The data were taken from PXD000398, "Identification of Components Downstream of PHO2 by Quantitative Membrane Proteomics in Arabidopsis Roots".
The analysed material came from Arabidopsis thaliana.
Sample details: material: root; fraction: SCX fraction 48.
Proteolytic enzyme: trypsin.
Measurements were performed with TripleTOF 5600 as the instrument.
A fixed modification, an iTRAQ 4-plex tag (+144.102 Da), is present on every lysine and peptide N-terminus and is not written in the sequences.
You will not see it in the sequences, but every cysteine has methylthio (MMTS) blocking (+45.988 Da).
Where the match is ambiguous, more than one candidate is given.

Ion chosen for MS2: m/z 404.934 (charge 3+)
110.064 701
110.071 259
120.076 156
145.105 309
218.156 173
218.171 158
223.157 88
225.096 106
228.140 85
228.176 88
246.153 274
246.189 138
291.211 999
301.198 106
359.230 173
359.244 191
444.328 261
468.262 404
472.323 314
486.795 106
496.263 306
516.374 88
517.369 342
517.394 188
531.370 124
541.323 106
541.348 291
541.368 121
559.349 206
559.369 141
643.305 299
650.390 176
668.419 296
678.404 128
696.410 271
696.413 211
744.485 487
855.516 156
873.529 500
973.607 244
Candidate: TLLSHLLK, confident, 99%
Formula: C51[13C]6H101N13[15N]2O13
Observed mass: 1211.780 Da
Annotated peaks: 110.071 [imm H], 218.156 [a1], 246.153 [b1], 291.211 [y1], 359.244 [b2], 444.328 [a3], 472.323 [b3], 517.369 [y3], 541.348 [b4-H2O], 559.349 [b4], 668.419 [a5], 678.404 [b5-H2O], 696.413 [b5]